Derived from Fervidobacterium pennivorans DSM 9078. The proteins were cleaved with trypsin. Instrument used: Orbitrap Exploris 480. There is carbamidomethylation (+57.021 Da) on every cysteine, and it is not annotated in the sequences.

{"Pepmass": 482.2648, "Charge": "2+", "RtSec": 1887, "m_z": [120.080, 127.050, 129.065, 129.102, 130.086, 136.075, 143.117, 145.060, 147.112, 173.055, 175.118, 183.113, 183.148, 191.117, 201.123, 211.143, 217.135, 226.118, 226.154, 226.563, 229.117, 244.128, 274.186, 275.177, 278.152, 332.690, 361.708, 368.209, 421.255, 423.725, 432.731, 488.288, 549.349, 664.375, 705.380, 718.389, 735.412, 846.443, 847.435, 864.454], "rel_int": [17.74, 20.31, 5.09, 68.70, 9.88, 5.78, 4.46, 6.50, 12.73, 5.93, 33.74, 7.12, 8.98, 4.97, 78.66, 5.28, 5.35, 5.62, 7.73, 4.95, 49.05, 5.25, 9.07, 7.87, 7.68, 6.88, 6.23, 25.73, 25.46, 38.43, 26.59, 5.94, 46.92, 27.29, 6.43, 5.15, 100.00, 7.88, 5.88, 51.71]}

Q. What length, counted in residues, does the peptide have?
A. The peptide is 8 residues long.

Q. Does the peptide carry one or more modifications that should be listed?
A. None.

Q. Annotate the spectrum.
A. 175.118: y1 +R | 274.186: y2 +V | 421.255: y3 +F | 549.349: y4 +K | 275.177: y4 2+ | 664.375: y5 +D | 332.690: y5 2+ | 735.412: y6 +A | 368.209: y6 2+ | 864.454: y7 +E | 432.731: y7 2+ | 229.117: b2 +VE | 718.389: y6-NH3 | 846.443: y7-H2O | 847.435: y7-NH3 | 423.725: y7-H2O 2+ | 201.123: a2 | 244.128: internal-DK | 120.080: immonium F

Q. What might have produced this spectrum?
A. VEADKFVR 99%